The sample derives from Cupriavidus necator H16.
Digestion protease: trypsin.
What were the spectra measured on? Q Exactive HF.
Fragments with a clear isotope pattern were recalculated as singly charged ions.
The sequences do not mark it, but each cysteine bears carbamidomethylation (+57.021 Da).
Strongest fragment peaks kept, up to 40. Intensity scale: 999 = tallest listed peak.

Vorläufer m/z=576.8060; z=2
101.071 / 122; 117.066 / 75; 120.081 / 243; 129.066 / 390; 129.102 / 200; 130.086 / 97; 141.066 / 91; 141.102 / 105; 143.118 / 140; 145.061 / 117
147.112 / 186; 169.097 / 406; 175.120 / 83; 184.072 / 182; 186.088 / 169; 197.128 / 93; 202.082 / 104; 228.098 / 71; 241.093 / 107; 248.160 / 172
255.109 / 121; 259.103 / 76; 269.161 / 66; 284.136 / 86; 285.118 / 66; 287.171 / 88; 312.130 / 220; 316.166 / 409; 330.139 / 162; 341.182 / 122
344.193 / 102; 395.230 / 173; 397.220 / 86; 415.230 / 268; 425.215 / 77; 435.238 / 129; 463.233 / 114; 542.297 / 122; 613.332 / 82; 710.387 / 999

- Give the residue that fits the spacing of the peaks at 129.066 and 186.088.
  The spacing of 57.022 matches glycine (G), whose residue mass is 57.021.

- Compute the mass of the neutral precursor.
  In daltons, 1151.597, from (m/z − 1.00728) × 2.

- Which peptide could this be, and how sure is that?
  AGGSGIPAFFTK, 0.99

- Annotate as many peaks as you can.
  101.07 a2+; 117.07 int. GS-CO; 120.08 imm(F); 129.07 b2+; 129.10 y1-H2O+; 130.09 y1-NH3+; 141.10 int. PA-CO; 145.06 int. GS; 147.11 y1+; 169.10 int. PA; 184.07 int. GGS-H2O; 186.09 b3+; 202.08 int. GGS; 248.16 y2+; 255.11 b4-H2O+; 259.10 int. GGSG; 312.13 b5-H2O+; 316.17 int. PAF; 330.14 b5+; 395.23 y3+; 425.22 b6-H2O+; 463.23 int. PAFF; 542.30 y4+; 613.33 y5+; 710.39 y6+

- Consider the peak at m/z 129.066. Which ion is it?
  The peak at m/z 129.066 is b2+: the first 2 residues (AG), charge 1+.

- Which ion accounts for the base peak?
  m/z 710.387 is assigned as y6+, that is, the last 6 residues (PAFFTK), charge 1+.